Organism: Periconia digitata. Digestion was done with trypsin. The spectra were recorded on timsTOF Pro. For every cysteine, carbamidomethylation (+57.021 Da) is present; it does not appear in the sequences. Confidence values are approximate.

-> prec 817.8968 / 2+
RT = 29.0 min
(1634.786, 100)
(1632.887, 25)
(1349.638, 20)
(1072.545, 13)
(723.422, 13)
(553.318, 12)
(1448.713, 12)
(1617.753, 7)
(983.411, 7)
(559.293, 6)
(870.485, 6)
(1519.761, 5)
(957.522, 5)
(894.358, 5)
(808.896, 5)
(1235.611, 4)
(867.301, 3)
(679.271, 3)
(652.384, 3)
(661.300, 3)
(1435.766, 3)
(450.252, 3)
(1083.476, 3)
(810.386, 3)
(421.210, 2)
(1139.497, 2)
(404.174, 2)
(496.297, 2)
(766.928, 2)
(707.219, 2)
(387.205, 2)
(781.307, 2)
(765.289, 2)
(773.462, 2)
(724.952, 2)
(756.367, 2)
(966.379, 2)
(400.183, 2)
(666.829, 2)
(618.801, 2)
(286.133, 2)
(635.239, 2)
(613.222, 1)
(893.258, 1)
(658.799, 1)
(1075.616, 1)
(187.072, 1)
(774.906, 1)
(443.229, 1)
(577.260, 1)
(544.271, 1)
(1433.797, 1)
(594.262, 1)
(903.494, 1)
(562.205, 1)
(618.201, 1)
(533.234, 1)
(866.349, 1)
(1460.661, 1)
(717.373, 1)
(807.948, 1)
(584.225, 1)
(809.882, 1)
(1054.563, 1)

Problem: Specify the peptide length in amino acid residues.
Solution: The peptide is 15 residues long.

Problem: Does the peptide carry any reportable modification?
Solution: No, none to report.

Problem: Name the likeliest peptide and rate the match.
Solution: DAVNYDSFAVGLHAR (confidence 0.99)

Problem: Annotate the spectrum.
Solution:
y4: 496.30
y5: 553.32
y6: 652.38
y7: 723.42
y8: 870.49
y9: 957.52
y10: 1072.55
y11: 1235.61
y12: 1349.64
y13: 1448.71
y14: 1519.76
b2: 187.07
b4: 400.18
b9: 983.41
b11: 1139.50
b14: 1460.66
y12-NH3++: 666.83
b8-H2O: 894.36
b9-NH3: 966.38
precursor-H2O++: 808.90
precursor: 1634.79

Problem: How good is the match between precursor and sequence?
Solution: The theoretical m/z is 817.8997, which gives an error of -3.6 ppm.

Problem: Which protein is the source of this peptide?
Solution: Phospholipid:diacylglycerol acyltransferase (PDIGIT_LOCUS8227, A0A9W4XNQ3), residues 115 to 129.

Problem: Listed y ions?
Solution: y4, y5, y6, y7, y8, y9, y10, y11, y12, y13 and y14.

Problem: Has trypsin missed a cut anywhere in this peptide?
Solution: None were missed.